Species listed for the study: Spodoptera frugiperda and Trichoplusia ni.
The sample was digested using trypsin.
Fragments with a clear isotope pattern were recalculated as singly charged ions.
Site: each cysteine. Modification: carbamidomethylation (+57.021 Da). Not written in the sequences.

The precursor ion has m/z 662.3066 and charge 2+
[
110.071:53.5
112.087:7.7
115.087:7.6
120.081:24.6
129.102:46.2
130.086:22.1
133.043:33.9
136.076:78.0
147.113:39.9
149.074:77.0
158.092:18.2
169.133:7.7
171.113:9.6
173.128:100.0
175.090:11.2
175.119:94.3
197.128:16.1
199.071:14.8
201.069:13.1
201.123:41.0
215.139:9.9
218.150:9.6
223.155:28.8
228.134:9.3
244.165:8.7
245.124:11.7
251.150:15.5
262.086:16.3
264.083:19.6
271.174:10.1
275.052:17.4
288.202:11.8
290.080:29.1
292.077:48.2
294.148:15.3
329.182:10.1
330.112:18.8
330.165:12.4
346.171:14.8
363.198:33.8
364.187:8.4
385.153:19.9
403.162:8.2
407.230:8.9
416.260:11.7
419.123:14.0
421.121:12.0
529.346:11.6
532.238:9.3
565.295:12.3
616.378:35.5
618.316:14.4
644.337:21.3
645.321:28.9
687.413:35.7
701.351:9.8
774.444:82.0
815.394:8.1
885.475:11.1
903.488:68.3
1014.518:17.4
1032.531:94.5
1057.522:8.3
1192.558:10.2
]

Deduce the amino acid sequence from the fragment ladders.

A neutral mass of 1322.599 Da follows from the precursor at m/z 662.3066 with charge 2+.

y series (read from the C-terminus; start 19.018, water plus a proton):
y1 175.119: +156.101 = R
y2 288.202: +113.083 = L/I
y3 416.260: +128.058 = Q
y4 529.346: +113.086 = L/I
y5 616.378: +87.032 = S
y6 687.413: +71.035 = A
y7 774.444: +87.031 = S
y8 903.488: +129.044 = E
y9 1032.531: +129.043 = E
y10 1192.558: +160.027 = C(+57.02)
Going from the last y ion to the whole peptide (MH+): 131.05 = M

From a start of one proton (1.007), the b ions read from the N-terminal end:
b2 292.077: +291.070 = a gap that could be C(+57.02) + M
b3 421.121: +129.044 = E

The peptide matched here is MCEESASLQIR; its mass is calculated as 1322.596 Da. Telling L from I takes more than these masses.

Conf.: 99%
Annotated peaks: 112.087 = imm. R-NH3, 133.043 = imm. C(cam), 158.092 = y1-NH3+, 175.119 = y1+, 264.083 = a2+, 271.174 = y2-NH3+, 288.202 = y2+, 292.077 = b2+, 329.182 = int. SLQ, 416.260 = y3+, 419.123 = int. CEE, 421.121 = b3+, 529.346 = y4+, 616.378 = y5+, 687.413 = y6+, 774.444 = y7+, 885.475 = y8-H2O+, 903.488 = y8+, 1014.518 = y9-H2O+, 1032.531 = y9+, 1192.558 = y10+